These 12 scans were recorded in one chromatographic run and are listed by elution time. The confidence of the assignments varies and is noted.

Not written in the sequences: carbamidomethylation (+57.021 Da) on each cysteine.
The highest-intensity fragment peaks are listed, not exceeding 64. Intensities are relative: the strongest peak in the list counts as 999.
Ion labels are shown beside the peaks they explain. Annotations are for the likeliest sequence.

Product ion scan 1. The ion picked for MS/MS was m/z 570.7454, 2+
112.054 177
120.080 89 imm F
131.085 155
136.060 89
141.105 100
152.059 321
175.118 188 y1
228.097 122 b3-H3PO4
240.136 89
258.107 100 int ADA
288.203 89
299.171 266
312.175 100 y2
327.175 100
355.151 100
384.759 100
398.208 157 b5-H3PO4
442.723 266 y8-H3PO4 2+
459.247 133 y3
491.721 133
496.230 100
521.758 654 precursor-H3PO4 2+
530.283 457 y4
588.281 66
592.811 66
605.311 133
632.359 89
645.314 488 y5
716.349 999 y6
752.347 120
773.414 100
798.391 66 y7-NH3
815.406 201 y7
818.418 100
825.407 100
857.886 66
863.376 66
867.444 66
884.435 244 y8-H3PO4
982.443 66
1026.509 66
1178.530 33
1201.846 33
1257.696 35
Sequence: SAS(+79.97)VADAFHR
Match confidence: 98%
Close rivals: nothing close
Share of listed intensity explained: 58%

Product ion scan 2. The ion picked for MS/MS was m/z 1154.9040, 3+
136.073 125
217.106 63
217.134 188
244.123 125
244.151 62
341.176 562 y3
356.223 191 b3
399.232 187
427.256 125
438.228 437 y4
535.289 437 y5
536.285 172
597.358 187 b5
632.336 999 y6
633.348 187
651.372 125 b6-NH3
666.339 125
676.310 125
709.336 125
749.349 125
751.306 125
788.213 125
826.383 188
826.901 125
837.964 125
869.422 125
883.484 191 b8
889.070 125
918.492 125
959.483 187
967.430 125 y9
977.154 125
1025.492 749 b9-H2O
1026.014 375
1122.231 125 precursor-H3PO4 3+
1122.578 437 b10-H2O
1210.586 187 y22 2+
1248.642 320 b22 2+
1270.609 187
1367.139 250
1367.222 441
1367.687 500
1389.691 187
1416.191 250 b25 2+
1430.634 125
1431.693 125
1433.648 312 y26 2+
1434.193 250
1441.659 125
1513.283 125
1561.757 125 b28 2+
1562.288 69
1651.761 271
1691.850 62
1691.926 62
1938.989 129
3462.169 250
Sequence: LELLQAQSCPDAITNHVHLLQNPAS(+79.97)PPPPPQ
Match confidence: 90%
Close rivals: nothing close
Share of listed intensity explained: 46%

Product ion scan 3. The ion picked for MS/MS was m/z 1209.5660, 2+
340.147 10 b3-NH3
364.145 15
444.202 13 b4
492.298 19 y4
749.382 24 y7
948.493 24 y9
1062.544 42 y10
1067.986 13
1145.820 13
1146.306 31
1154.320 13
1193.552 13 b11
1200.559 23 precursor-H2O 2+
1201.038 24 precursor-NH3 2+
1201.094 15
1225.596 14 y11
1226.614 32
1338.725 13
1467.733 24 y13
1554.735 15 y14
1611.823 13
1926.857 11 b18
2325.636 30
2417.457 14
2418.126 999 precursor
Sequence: QDISSFEGSEIYNQADAAGFIR
Match confidence: 90%
Close rivals: nothing close
Share of listed intensity explained: 86%

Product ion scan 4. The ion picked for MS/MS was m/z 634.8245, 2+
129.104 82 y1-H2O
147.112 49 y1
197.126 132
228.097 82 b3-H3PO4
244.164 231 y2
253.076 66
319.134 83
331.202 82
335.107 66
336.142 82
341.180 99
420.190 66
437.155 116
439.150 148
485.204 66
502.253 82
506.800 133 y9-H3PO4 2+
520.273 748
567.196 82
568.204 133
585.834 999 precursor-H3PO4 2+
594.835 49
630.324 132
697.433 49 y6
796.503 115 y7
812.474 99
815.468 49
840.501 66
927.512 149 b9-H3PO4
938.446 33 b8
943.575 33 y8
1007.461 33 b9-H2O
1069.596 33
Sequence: TGS(+79.97)FVRPISPK
Match confidence: 90%
Close rivals: T(+79.97)GSFVRPISPK (prob. 10%)
The fragments leave the site open.
Share of listed intensity explained: 45%

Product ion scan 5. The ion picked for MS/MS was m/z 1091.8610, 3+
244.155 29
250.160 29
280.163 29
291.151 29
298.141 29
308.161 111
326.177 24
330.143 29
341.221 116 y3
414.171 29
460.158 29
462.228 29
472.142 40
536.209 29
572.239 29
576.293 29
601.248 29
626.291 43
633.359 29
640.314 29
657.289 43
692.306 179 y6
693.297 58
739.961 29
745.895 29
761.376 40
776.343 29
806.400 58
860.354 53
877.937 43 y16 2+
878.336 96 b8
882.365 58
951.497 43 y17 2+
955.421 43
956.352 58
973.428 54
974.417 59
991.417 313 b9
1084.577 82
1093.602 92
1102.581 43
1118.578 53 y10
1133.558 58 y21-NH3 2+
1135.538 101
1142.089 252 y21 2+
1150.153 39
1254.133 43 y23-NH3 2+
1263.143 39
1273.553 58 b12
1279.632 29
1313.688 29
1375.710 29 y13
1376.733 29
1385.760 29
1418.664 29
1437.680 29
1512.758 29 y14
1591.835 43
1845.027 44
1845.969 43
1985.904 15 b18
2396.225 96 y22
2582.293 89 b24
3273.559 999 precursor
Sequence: GTDQSCTQLPGQVFNQHSAVISLLPSS(+79.97)PPK
Match confidence: 75%
Close rivals: GTDQSCTQLPGQVFNQHSAVISLLPS(+79.97)SPPK (prob. 15%)
The fragments leave the site open.

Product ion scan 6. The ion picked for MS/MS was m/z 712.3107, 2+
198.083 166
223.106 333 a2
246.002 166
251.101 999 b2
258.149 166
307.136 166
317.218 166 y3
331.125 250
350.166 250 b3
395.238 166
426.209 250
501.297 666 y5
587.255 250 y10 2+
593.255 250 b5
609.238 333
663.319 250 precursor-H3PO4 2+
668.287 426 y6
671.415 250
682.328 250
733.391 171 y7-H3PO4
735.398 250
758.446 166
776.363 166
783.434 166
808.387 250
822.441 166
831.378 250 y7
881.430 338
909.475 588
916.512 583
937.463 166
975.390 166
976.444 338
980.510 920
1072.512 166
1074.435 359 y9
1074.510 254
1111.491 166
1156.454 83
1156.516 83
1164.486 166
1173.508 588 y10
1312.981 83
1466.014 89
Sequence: SYVNEYS(+79.97)PSAVK
Match confidence: 90%
Close rivals: nothing close
Share of listed intensity explained: 40%

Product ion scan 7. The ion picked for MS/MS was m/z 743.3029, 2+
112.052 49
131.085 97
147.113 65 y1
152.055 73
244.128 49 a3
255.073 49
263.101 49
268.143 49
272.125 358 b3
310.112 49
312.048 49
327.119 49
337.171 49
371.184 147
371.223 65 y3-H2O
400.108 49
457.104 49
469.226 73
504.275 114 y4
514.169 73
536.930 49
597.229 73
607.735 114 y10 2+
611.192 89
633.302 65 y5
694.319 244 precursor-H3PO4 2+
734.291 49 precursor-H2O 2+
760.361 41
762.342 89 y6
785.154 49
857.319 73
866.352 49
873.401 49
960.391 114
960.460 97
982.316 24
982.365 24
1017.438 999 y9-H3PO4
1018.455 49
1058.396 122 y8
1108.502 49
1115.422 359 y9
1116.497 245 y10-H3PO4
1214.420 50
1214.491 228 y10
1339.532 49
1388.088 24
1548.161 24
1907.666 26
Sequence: DGVVGS(+79.97)EEEDEIK
Match confidence: 99%
Close rivals: nothing close
Share of listed intensity explained: 62%

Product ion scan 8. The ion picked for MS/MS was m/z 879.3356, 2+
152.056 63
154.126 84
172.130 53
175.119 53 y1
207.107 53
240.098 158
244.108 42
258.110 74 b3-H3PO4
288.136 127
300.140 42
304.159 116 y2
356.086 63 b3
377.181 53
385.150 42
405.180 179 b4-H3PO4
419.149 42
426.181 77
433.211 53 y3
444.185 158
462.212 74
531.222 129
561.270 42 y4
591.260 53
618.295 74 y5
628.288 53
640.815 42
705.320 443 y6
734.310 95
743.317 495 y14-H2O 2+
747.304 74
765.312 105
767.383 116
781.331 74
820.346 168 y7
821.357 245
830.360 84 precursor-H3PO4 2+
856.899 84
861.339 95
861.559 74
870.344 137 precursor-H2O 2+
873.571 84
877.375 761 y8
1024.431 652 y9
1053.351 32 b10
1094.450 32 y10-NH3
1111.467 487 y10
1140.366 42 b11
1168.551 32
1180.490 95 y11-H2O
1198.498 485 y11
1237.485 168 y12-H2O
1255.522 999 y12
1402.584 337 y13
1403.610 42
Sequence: SS(+79.97)TFGSSFGDSGQEER
Match confidence: 40%
Close rivals: SST(+79.97)FGSSFGDSGQEER (prob. 30%); S(+79.97)STFGSSFGDSGQEER (prob. 25%)
The fragments leave the site open.

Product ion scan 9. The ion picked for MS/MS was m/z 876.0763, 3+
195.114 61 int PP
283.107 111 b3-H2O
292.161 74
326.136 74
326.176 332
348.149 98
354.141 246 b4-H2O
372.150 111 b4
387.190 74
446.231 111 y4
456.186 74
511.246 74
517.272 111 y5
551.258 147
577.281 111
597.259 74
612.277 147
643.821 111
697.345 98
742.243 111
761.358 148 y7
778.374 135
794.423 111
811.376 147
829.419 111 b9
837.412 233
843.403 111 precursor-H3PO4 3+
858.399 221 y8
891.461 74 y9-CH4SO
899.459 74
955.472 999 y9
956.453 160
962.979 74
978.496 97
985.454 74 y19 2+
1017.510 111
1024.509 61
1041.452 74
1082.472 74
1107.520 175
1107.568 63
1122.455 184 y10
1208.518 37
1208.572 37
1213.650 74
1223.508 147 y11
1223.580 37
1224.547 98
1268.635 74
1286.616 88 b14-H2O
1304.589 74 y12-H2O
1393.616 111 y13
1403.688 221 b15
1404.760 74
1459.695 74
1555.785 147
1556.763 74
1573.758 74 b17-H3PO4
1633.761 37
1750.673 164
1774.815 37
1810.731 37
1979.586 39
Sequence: ENGALTAATTTTTAVTS(+79.97)PPPM(+15.99)ASSPR
Match confidence: 90%
Close rivals: nothing close
Share of listed intensity explained: 44%

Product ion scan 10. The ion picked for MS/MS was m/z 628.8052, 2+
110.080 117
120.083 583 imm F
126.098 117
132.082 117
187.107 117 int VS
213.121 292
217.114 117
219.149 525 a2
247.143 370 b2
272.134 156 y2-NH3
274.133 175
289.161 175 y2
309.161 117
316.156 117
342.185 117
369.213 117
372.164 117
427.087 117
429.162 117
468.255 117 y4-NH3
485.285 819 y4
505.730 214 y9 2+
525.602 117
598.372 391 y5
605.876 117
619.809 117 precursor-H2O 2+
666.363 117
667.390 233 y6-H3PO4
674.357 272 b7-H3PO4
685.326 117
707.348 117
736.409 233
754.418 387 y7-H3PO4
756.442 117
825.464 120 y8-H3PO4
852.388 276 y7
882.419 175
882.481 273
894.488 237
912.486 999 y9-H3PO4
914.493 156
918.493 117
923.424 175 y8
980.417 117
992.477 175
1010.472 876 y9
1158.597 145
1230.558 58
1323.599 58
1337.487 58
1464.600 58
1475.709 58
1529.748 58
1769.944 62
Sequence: FVSASS(+79.97)LPVNR
Match confidence: 95%
Close rivals: FVSAS(+79.97)SLPVNR (prob. 5%)
The fragments leave the site open.
Share of listed intensity explained: 61%

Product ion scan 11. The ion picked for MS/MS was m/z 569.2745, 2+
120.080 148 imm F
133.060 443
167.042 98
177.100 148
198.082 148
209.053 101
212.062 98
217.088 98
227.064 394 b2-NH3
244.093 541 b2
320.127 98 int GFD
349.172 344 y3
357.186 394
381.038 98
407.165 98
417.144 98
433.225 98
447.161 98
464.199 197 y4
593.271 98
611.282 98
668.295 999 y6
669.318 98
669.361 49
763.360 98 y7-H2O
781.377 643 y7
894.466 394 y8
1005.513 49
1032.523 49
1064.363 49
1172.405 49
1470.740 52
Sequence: DQLLGFDSDK
Match confidence: 99%
Close rivals: nothing close
Share of listed intensity explained: 60%

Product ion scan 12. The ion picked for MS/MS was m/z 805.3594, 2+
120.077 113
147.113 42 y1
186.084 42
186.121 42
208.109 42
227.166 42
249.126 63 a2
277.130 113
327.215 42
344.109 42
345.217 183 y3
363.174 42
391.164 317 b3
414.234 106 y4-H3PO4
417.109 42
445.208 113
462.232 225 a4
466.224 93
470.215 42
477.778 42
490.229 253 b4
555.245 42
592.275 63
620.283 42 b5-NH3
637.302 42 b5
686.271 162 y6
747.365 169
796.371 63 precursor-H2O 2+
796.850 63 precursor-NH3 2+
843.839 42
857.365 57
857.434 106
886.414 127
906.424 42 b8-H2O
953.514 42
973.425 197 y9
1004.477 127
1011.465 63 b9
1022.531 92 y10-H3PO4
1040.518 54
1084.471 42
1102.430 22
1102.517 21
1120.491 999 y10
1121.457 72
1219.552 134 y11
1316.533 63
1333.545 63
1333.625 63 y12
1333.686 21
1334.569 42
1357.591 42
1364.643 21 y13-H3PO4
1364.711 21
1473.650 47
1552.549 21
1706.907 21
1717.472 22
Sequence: FENVFSSISSS(+79.97)PTK
Match confidence: 95%
Close rivals: nothing close
Share of listed intensity explained: 59%

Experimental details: The sample is from Arabidopsis thaliana. The study examines how the Raf-like kinases Raf36 and Raf22, which act downstream of SnRK2 kinases, shape abscisic acid (ABA) signalling in Arabidopsis. Phosphoproteomes of wild-type and raf22raf36-1 double mutant plants were compared to find proteins phosphorylated downstream of these kinases. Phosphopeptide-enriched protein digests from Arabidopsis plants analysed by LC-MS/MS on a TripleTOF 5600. The peptides result from digestion with trypsin. Acquisition was done on TripleTOF 5600.